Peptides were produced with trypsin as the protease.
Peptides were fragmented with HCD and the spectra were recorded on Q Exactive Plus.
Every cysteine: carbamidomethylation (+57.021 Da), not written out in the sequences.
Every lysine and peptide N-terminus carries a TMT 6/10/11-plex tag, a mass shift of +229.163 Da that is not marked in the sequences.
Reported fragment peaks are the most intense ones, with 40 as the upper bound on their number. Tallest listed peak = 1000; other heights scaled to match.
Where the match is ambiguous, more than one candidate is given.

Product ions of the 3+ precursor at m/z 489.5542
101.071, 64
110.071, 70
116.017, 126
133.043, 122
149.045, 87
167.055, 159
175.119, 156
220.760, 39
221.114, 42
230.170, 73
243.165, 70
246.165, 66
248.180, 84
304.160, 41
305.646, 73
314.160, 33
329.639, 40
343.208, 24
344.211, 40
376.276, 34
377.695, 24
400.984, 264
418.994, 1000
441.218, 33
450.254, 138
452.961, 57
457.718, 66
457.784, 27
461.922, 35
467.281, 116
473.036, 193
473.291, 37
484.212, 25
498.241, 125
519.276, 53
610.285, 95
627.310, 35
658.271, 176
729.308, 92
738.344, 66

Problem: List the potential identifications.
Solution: GYCQACGHER (prob. 99%)

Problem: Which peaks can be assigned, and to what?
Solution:
y1 +R	175.119
y2 +E	304.160
y3 +H	441.218
y3 2+	221.114
y4 +G	498.241
y5 +C	658.271
y5 2+	329.639
y6 +A	729.308
b2 +GY	450.254
b3 +C	610.285
b4 +Q	738.344
Q immonium	101.071
H immonium	110.071
C(cam) immonium	133.043
cleaved tag	230.170

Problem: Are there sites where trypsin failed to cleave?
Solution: Missed cleavages: none.

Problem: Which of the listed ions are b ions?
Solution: b2, b3 and b4.

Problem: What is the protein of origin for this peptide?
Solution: PilZ domain-containing protein (DQK91_02155, A0A6P1ZQH2), residues 10 to 19.